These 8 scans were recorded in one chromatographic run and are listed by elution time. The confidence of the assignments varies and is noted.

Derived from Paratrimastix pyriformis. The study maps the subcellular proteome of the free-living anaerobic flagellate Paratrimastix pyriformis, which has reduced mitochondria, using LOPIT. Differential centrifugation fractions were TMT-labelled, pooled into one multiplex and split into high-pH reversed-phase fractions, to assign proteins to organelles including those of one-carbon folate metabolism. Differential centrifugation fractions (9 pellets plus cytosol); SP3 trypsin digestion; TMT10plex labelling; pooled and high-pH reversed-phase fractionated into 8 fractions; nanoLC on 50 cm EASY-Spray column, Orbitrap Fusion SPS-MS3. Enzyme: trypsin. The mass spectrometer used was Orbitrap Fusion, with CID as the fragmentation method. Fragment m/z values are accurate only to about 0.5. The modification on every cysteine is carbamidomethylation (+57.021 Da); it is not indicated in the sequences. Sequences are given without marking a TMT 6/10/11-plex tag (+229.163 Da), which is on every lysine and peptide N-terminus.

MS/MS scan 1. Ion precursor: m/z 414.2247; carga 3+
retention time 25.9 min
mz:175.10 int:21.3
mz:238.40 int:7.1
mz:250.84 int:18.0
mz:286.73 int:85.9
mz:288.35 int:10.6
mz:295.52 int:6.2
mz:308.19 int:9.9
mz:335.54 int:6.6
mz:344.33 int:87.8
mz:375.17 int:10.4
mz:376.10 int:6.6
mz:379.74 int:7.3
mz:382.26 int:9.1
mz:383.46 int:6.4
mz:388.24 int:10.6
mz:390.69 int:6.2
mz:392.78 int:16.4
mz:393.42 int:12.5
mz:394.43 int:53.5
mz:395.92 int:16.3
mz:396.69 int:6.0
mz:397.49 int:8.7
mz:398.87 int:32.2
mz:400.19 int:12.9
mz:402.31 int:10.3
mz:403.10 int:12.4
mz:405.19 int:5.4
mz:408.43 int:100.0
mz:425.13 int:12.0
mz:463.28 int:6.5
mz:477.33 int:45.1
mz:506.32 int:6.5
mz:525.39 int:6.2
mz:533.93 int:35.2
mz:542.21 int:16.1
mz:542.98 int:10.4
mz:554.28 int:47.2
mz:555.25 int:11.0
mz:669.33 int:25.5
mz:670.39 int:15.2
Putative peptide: RADDEHLR
Confidence: 0.98
Other contenders: n/a
Marked peaks:
175.10,y1
425.13,y3
554.28,y4
669.33,y5
392.78,y6++
286.73,b3++
344.33,b4++
477.33,b6++
533.93,b7++
400.19,b5-NH3++ or b5-H2O++
408.43,precursor-H2O+++

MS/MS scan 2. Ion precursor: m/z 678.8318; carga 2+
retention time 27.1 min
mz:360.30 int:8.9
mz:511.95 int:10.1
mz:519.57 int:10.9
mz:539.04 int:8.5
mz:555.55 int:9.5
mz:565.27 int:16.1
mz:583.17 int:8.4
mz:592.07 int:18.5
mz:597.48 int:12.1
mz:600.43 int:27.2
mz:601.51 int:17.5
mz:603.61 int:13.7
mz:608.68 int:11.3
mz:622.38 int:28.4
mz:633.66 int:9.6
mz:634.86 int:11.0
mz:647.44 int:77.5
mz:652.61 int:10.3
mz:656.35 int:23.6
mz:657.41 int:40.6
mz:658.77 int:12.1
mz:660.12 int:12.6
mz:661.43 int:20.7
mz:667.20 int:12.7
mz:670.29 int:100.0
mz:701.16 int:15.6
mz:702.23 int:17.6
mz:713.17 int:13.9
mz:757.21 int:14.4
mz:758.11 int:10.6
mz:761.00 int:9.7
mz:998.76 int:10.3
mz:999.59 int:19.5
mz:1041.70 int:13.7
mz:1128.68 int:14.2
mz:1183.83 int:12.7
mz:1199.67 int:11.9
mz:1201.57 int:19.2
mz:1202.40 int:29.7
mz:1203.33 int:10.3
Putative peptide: ECHTPGEAAR
Confidence: 0.50
Other contenders: n/a
Marked peaks:
600.43,y6
701.16,y7
656.35,b3
757.21,b4

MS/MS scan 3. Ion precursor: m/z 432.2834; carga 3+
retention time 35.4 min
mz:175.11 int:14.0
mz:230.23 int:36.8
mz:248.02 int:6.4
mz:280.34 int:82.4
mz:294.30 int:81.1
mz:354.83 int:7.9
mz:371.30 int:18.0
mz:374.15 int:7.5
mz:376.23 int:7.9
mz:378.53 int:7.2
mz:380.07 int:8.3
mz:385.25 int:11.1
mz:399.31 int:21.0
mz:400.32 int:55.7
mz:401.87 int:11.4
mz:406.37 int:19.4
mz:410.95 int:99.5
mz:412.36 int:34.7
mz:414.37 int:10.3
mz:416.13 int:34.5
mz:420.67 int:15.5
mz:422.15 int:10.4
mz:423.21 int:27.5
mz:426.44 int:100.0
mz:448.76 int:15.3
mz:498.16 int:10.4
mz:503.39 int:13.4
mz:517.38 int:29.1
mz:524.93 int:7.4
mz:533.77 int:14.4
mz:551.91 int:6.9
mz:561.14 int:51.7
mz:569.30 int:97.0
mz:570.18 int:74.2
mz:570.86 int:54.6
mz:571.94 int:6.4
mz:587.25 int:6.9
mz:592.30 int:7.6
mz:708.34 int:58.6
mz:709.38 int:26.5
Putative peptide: KPIVHSR
Confidence: 0.70
Other contenders: n/a
Marked peaks:
175.11,y1
498.16,y4
708.34,y6
354.83,y6++
587.25,b1
294.30,b1++
448.76,b4++
517.38,b5++
561.14,b6++
551.91,b6-H2O++
399.31,y3 or b3++
426.44,precursor-H2O+++
709.38,y6 isotope

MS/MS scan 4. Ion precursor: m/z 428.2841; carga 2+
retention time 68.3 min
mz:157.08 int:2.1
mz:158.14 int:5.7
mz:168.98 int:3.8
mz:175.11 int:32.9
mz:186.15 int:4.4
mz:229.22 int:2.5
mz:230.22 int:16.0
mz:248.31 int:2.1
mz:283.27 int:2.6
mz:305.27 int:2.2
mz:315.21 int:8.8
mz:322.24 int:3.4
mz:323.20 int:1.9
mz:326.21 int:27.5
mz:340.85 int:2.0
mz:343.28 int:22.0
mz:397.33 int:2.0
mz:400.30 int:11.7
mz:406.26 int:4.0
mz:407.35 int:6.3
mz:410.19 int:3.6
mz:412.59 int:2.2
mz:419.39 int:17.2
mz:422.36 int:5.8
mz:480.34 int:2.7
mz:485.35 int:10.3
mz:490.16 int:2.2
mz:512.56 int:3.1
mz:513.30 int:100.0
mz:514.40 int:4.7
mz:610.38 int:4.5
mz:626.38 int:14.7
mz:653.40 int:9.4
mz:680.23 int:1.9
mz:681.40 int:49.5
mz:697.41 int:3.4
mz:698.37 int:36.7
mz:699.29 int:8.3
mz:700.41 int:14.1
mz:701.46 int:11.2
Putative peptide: unidentified

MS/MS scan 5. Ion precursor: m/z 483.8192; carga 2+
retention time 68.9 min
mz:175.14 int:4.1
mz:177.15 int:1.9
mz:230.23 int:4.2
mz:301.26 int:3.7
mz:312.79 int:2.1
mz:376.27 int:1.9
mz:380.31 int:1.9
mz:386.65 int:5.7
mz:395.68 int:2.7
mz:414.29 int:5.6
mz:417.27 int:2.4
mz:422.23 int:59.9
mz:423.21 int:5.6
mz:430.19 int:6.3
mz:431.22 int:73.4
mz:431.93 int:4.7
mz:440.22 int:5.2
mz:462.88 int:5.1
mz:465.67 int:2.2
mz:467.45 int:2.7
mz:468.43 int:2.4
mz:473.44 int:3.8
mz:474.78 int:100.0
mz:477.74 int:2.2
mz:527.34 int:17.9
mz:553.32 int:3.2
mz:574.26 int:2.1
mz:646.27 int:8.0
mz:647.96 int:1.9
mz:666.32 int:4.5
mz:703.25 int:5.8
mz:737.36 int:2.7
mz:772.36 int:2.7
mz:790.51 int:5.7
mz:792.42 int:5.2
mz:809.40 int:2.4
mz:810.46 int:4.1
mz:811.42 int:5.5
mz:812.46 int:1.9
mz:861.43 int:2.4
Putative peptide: ALLPPAR
Confidence: 0.30
Other contenders: AILPPAR, probability 0.30
The I/L forms fit the peaks equally well.
Marked peaks, taking the likeliest candidate:
175.14,y1
440.22,y4
553.32,y5
666.32,y6
301.26,b1
414.29,b2
527.34,b3
792.42,b6
474.78,precursor-H2O++

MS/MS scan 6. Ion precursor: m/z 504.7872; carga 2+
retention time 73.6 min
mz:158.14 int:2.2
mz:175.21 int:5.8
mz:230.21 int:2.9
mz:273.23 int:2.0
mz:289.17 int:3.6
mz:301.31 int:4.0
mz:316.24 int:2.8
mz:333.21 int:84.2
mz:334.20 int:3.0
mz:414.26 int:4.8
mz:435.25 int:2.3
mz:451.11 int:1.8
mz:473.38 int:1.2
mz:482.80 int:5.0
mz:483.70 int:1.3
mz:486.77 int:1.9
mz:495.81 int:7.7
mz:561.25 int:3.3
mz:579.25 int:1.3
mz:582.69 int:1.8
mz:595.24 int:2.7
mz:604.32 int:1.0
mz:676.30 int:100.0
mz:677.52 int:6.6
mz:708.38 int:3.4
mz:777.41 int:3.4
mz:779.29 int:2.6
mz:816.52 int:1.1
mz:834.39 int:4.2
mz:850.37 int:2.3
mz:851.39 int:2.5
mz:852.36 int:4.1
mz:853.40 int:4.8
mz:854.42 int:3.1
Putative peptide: AIFDTGR
Confidence: 0.90
Other contenders: n/a
Marked peaks:
175.21,y1
333.21,y3
595.24,y5
708.38,y6
301.31,b1
414.26,b2
561.25,b3
676.30,b4
777.41,b5
834.39,b6
158.14,y1-NH3
273.23,a1
495.81,precursor-H2O++

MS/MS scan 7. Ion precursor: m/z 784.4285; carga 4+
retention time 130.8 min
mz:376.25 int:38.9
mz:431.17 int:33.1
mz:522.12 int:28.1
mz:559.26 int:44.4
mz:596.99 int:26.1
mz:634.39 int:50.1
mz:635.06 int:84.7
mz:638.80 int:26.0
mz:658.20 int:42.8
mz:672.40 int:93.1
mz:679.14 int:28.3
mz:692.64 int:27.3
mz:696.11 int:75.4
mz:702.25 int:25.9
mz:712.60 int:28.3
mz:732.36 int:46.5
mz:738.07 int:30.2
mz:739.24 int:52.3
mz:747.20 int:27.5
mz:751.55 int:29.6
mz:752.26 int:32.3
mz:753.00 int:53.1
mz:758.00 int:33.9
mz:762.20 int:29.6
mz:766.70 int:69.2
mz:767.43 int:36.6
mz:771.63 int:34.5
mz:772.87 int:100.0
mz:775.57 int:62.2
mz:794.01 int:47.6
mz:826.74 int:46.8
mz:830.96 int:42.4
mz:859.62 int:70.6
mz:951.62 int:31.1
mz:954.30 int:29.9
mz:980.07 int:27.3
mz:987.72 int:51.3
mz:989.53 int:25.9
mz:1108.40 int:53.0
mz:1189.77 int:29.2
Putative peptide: RPPVAPGGDSQQLQQLLAEYVVQQQR
Confidence: 0.90
Other contenders: n/a
Marked peaks:
431.17,y3
559.26,y4
658.20,y5
738.07,y12++
766.70,b13++
830.96,b14++
951.62,b16++
1108.40,b19++
1189.77,b20++

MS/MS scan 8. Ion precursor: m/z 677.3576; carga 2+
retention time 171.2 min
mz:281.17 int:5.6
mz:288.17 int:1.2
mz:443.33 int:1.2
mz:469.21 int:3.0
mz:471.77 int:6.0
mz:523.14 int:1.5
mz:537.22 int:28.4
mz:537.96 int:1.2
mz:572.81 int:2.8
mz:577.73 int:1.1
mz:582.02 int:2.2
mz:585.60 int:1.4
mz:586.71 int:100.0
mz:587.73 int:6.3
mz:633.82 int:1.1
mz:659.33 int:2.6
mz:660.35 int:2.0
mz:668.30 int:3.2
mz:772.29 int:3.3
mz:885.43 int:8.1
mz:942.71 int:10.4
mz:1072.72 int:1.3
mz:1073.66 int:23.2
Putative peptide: no confident match